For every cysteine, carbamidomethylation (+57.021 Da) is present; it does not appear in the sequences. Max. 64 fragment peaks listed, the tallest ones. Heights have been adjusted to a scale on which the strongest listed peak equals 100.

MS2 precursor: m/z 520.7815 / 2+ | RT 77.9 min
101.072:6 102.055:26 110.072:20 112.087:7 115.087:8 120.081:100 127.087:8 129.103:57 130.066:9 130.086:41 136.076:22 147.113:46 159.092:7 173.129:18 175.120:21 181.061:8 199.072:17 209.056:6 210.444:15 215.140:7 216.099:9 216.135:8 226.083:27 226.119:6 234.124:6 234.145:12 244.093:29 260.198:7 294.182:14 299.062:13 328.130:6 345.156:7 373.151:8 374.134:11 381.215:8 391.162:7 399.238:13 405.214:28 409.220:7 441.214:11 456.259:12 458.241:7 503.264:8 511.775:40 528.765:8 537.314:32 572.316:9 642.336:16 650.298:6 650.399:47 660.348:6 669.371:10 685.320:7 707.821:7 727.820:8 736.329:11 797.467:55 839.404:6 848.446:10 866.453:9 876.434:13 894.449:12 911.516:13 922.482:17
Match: ENFIRFSK
Posterior probability: 0.99
Mods: none | Molecular formula: C48H73N13O13 | Monoisotopic mass: 1039.5451 Da | Precursor error: +3.2 ppm | Source protein: Neutrophil gelatinase-associated lipocalin (LCN2, P80188) | Location: 170-177 | Protein's organism: Homo sapiens | Observed mass: 1039.548 Da | Order not shown by the fragments: none
Fragment annotation: 147.113 y1 +K, 234.145 y2 +S, 381.215 y3 +F, 537.314 y4 +R, 650.399 y5 +I, 797.467 y6 +F, 399.238 y6++, 911.516 y7 +N, 456.259 y7++, 244.093 b2 +EN, 391.162 b3 +F, 660.348 b5 +IR, 894.449 b7 +FS, 129.103 y1-H2O, 130.086 y1-NH3, 216.135 y2-H2O, 226.083 b2-H2O, 373.151 b3-H2O, 374.134 b3-NH3, 642.336 b5-H2O, 876.434 b7-H2O, 102.055 a1, 216.099 a2, 866.453 a7, 511.775 prec-H2O++, 112.087 Imm-R-NH3, 120.081 Imm-F

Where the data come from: The specimen is from Homo sapiens. Sample details: material: stimulated saliva; extract: LysC and trypsin digest; method: nano-LC C18 reversed phase, Q Exactive HF, top12 DDA HCD. The proteins were cleaved with trypsin. Fragmentation type: HCD.